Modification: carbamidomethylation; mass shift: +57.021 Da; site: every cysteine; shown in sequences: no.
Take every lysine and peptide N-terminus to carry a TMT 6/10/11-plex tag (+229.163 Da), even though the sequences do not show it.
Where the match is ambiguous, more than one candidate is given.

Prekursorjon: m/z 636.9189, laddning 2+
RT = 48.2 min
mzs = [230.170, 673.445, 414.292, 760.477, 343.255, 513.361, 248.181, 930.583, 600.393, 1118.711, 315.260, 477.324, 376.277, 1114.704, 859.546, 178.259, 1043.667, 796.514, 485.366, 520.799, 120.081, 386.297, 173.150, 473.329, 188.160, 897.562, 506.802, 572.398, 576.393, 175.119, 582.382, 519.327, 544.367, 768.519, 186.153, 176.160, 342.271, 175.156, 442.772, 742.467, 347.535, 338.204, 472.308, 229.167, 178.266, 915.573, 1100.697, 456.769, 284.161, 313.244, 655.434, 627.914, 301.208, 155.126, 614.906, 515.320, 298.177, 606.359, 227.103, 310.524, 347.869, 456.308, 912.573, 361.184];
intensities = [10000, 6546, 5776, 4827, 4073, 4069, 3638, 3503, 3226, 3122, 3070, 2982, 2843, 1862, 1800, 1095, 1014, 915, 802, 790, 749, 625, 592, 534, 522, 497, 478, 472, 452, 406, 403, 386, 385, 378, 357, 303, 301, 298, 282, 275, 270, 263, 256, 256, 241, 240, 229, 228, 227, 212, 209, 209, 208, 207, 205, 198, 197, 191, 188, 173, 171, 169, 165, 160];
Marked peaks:
ion	m/z
y(1)	376.277
y(2)	477.324
y(3)	576.393
y(4)	673.445
y(5)	760.477
y(6)	859.546
y(7)	930.583
b(1)	343.255
b(2)	414.292
b(3)	513.361
b(4)	600.393
b(6)	796.514
b(7)	897.562
y(4)-H2O	655.434
y(5)-H2O	742.467
y(7)-H2O	912.573
b(4)-H2O	582.382
a(1)	315.260
a(2)	386.297
a(3)	485.366
a(4)	572.398
a(6)	768.519
parent-H2O^2	627.914
internal-VSP	284.161
internal-PVT	298.177
tag ion	230.170
Best match: IAVSPVTK - almost certain, 99%
Mass error: +1.1 ppm
Explained intensity: 73%
Bonds covered: 7 of 7
Precursor neutral mass: 1271.823 Da

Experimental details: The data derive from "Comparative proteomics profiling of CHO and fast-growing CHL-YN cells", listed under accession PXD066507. Taxon: Cricetulus griseus. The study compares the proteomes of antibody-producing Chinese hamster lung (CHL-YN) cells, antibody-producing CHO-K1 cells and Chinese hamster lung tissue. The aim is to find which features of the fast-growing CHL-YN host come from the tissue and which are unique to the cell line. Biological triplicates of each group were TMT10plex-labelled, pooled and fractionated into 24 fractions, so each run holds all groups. Sample details: tmt channels: CHO-K1-IgG cells, CHL-YN-IgG cells, lung tissue (triplicates); fraction: 24. Proteolytic enzyme: trypsin. For these measurements the instrument was Orbitrap Fusion Lumos and fragmentation was done by HCD.